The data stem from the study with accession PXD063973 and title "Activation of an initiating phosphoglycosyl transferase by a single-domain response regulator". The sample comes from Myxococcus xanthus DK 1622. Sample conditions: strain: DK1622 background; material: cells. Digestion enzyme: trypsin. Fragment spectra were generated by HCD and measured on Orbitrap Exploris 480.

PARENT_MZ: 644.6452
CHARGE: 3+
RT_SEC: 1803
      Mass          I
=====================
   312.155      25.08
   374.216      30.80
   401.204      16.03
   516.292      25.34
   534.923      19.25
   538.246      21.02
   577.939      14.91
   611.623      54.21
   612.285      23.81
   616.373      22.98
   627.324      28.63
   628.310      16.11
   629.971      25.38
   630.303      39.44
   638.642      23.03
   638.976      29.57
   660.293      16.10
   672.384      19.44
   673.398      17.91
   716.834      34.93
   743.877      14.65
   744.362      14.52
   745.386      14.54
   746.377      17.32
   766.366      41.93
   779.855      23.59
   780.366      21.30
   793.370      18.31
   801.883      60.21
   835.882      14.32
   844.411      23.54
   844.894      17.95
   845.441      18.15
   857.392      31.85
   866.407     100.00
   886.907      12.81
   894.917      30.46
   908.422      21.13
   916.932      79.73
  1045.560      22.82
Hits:
- VTEAVITVPAYFNDAQR, carrying a calcium ion in place of two protons (+37.947 Da) at an undetermined site (25%)
- another sequence or form (75%)
Neutral mass: 1930.914 Da
Matched peaks: 312.155 (b3-H2O), 374.216 (y3), 401.204 (b4), 534.923 (y14³⁺), 577.939 (y15³⁺), 611.623 (y16³⁺), 638.642 (prec-H2O³⁺), 638.976 (prec-NH3³⁺), 660.293 (y11²⁺), 716.834 (y12²⁺), 766.366 (y13²⁺), 793.370 (y14-NH3²⁺), 801.883 (y14²⁺), 866.407 (y15²⁺), 908.422 (y16-NH3²⁺), 916.932 (y16²⁺)